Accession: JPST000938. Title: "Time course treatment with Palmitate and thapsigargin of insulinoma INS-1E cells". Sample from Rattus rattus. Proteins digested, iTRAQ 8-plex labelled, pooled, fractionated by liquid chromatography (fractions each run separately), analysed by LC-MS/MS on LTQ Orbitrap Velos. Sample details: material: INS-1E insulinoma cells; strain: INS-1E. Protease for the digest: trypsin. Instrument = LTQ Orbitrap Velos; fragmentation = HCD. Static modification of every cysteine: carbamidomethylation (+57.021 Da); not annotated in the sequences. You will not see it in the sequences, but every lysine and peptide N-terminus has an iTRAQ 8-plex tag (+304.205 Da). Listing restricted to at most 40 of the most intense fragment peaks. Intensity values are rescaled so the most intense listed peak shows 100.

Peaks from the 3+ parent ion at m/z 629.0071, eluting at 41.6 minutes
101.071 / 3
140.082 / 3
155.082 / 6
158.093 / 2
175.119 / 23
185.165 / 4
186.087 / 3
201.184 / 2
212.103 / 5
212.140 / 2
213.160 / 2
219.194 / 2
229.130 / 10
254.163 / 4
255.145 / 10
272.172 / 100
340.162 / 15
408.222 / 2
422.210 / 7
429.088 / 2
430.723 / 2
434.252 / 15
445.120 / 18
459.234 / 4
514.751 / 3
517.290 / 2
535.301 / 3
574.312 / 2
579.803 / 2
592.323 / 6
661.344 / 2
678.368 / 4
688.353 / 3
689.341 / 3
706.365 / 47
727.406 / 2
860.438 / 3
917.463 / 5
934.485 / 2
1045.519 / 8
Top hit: ETGNPGGQLVLAGDPR - 0.99
Modifications: only the fixed ones
Precursor error: -0.7 ppm
Explained intensity: 82%
Cleavages seen: 10 of 15
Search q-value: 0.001
Protein match: RNA helicase (Mov10, A6K3P8)
Location: 668-683
Order taken from the database: P5-G6, V10-D14
Peak annotations: 101.071: Q immonium; 155.082: PG internal; 158.093: y1-NH3; 175.119: y1; 185.165: LV-CO internal; 186.087: GQ internal; 212.103: NP internal; 213.160: LV internal; 254.163: y2-H2O; 255.145: y2-NH3; 272.172: y2; 340.162: PGGQ internal; 434.252: b1; 517.290: b2-H2O; 535.301: b2; 574.312: b3-H2O; 592.323: b3; 678.368: a4; 688.353: b4-H2O; 689.341: b4-NH3; 706.365: b4; 727.406: y7; 860.438: b6; 917.463: b7; 1045.519: b8